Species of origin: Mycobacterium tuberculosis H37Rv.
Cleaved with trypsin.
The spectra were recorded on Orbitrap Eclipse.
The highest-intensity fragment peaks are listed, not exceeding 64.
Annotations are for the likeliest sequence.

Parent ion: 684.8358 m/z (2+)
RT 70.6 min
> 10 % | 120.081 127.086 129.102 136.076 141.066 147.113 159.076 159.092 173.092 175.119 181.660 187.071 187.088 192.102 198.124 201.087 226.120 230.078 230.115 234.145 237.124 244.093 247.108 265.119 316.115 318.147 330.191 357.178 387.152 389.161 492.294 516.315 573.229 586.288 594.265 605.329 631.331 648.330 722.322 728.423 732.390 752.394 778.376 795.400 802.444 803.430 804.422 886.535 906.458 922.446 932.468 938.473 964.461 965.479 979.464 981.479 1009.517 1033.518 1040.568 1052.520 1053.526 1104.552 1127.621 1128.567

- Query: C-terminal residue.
  R, that is, arginine.

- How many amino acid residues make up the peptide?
  Residue count: 12.

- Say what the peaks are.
  175.119 [y1+], 1104.552 [y10+], 803.430 [y7+], 136.076 [Y immonium], 1033.518 [y9+], 732.390 [y6+], 247.108 [b2-H2O+], 932.468 [y8+], 237.124 [a2+], 265.119 [b2+], 516.315 [y4+], 318.147 [b3-H2O+]

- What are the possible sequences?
  YTATEATDILDR
Conf.: 99%
Alternatives: nothing close

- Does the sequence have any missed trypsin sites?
  Missed sites: 0.